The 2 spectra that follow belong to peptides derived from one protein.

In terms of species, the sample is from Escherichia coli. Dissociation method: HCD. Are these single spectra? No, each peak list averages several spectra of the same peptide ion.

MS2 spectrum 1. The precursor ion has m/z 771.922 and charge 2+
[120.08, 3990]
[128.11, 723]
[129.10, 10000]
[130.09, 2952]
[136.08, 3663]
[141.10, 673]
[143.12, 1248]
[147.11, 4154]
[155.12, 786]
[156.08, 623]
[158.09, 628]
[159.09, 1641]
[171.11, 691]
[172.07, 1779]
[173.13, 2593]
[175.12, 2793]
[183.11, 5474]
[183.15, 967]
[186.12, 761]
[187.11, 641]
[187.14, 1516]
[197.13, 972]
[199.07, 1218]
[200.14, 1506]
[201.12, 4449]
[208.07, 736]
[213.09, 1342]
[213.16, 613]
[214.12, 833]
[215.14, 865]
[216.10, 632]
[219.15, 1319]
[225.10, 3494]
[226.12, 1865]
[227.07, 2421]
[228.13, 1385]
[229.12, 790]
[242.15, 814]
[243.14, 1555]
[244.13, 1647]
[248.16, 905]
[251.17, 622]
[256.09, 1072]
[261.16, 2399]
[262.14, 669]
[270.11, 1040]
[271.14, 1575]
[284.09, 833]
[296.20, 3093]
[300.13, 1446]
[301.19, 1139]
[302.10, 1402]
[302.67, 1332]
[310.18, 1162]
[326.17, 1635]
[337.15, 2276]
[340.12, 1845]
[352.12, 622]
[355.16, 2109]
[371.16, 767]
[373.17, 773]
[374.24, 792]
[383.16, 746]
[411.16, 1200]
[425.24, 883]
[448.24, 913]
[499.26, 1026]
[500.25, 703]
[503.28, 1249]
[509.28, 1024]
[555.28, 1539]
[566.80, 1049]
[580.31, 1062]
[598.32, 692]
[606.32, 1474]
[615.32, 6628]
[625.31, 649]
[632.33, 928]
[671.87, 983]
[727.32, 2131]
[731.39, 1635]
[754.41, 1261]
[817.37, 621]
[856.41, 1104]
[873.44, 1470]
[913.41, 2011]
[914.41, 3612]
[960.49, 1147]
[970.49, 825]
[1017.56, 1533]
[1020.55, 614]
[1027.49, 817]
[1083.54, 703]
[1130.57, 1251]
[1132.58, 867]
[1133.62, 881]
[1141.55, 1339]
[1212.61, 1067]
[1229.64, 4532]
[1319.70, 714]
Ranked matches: {"VTLPDGTKVEELNK": "99%"}
What each peak is:
mz,ion
129.10,y1-H2O
130.09,y1-NH3
147.11,y1
173.13,a2
183.11,b2-H2O
201.12,b2
243.14,y2-H2O
244.13,y2-NH3
261.16,y2
270.11,int. PDG
296.20,b3-H2O
326.17,int. LPD
371.16,int. PDGT
374.24,y3
499.26,int. PDGTK
500.25,int. PDGTK M+1
503.28,y4
509.28,y9 2+
566.80,y10 2+
598.32,int. PDGTKV
606.32,y11-H2O 2+
615.32,y11 2+
632.33,y5
671.87,y12 2+
731.39,y6
1017.56,y9
1132.58,y10
1212.61,y11-NH3
1229.64,y11

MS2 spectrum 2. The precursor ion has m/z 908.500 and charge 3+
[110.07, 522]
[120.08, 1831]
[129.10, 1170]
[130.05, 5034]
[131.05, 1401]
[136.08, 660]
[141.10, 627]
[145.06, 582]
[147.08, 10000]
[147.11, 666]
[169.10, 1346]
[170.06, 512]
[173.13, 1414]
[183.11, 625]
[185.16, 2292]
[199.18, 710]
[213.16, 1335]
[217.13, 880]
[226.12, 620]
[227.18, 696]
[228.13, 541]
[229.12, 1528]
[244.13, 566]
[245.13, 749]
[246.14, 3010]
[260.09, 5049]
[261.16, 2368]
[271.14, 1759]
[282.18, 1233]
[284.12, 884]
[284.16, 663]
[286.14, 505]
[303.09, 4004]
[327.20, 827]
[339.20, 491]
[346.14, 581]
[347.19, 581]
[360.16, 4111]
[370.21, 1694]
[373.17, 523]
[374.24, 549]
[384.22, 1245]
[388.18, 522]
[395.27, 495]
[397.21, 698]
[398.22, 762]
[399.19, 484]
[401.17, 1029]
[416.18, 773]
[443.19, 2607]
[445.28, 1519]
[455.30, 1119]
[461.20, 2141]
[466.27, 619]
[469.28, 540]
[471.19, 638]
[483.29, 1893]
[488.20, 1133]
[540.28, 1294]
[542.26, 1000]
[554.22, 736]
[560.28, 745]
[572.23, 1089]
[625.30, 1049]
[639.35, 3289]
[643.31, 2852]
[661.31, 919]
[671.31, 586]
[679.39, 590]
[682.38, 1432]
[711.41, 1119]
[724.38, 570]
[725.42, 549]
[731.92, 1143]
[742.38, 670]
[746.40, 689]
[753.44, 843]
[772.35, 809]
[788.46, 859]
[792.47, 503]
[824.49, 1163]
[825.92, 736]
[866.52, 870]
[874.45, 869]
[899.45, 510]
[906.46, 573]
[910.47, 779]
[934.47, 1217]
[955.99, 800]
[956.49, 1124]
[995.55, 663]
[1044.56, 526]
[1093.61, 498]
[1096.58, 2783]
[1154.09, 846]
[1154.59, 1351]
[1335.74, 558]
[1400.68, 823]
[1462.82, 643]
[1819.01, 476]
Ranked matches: {"VINGVVELPKDQAVLIEPFDTVTVQ": "99%"}
What each peak is:
mz,ion
120.08,imm(F)
130.05,y1-NH3
147.08,y1
185.16,a2
213.16,b2
228.13,y2-H2O
229.12,y2-NH3
246.14,y2
271.14,int. NGV
327.20,b3
347.19,y3
360.16,int. PFD
370.21,int. NGVV
384.22,b4
455.30,a5
461.20,int. PFDT
466.27,b5-NH3
483.29,b5
540.28,int. PKDQA
560.28,int. PFDTV
639.35,int. PKDQAV
661.31,int. PFDTVT
682.38,b13 2+
711.41,b7
731.92,b14 2+
788.46,b15 2+
824.49,b8
906.46,y8
1462.82,b14

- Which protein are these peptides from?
  Protein YdgH (ydgH, P76177).

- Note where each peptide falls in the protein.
  VINGVVELPKDQAVLIEPFDTVTVQ (103-127), VTLPDGTKVEELNK (240-253).

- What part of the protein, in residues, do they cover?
  The peptides cover 39 of the 314 residues, i.e. 12%.